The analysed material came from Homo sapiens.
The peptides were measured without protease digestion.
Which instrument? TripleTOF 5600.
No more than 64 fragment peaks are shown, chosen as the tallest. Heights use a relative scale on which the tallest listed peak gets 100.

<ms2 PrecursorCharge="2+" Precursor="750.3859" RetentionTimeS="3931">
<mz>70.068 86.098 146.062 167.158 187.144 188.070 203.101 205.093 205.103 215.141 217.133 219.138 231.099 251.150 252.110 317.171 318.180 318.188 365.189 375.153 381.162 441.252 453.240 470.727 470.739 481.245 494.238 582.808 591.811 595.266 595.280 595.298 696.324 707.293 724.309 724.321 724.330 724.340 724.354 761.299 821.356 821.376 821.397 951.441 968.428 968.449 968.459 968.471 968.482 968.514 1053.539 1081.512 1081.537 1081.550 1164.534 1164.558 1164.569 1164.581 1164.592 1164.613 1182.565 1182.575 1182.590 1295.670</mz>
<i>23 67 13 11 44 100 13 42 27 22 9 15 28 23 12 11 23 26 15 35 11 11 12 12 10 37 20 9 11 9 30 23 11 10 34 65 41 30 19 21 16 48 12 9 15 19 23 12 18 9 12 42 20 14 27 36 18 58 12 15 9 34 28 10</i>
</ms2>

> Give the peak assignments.
y2 +LW 318.180 | b2 +TE 231.099 | b4 +IH 481.245 | b5 +N 595.280 | b6 +E 724.330 | b7 +P 821.376 | b8 +F 968.449 | b9 +L 1081.537 | b10 +T 1182.575 | b11 +L 1295.670 | b6-NH3 707.293 | b10-H2O 1164.569 | a2 203.101 | a9 1053.539 | int EIHN 494.238 | Imm-P 70.068 | Imm-L/I 86.098

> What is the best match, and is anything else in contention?
TEIHNEPFLTLW
Chance of being right: 0.99
Alternatives: none close

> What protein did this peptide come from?
Proliferation marker protein Ki-67 (MKI67, P46013), residues 437 to 448.

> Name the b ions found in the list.
b2, b4, b5, b6, b7, b8, b9, b10 and b11.

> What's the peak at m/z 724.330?
The signal at m/z 724.330 corresponds to b6, namely the first 6 residues (TEIHNE), charge 1+.